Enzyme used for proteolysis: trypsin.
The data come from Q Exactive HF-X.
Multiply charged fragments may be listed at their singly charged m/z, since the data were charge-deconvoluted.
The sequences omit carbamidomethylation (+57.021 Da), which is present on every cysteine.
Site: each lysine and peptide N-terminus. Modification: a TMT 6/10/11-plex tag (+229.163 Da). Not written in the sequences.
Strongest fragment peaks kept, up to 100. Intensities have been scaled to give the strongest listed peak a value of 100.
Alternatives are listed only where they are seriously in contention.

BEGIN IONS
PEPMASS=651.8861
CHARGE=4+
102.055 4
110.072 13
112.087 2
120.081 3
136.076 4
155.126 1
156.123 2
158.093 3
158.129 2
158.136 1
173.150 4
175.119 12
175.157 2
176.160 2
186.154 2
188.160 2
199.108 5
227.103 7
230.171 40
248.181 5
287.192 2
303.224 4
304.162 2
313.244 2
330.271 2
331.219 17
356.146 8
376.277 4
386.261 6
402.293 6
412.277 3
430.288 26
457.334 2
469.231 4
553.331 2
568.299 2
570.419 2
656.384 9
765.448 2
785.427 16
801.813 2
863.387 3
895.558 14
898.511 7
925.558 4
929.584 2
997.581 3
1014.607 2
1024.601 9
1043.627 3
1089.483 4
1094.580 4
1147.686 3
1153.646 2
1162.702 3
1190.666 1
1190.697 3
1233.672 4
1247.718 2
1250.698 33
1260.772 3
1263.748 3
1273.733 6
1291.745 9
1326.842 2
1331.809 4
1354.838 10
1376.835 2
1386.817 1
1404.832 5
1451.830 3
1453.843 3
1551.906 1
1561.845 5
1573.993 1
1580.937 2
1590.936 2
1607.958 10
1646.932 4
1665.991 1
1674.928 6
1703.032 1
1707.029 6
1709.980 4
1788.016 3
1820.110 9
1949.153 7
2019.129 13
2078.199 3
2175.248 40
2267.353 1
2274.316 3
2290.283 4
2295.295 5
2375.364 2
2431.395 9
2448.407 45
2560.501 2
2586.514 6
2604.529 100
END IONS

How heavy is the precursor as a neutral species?
The neutral mass is 2603.515 Da, from (m/z − 1.00728) × 4.

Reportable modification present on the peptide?
Negative.

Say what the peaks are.
- y1 +R, 175.119
- y5, 895.558
- y6 +E, 1024.601
- y7 +E, 1153.646
- y8 +P, 1250.698
- y9 +K, 1607.958
- y10 +V, 1707.029
- y11 +L, 1820.110
- y12 +E, 1949.153
- y13 +E, 2078.199
- y14 +P, 2175.248
- y15 +V, 2274.316
- b1 +T, 331.219
- b2 +V, 430.288
- b4 +PE, 656.384
- b5 +E, 785.427
- b6 +L, 898.511
- b7 +V, 997.581
- b8 +K, 1354.838
- b10 +PE, 1580.937
- b11 +E, 1709.980
- b14 +LSK, 2267.353
- y1-17, 158.093
- y4-17, 765.448
- y8-17, 1233.672
- y9-17, 1590.936
- b2-18, 412.277
- a1, 303.224
- a2, 402.293
- a8, 1326.842
- prec, 2604.529
- int(PEE), 356.146
- int(PEEL), 469.231
- int(PEELV), 568.299
- int(LVK), 570.419
- int(PEELVK), 925.558
- imm. E, 102.055
- imm. R-17, 112.087
- imm. Y, 136.076
- whole tag, 230.171

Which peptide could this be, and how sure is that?
TVPEELVKPEELSKYR - very strong, 99%

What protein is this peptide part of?
Pre-mRNA-processing factor 19 (PRPF19, Q9UMS4), residues 193 to 208.

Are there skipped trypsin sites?
1 altogether: after K14.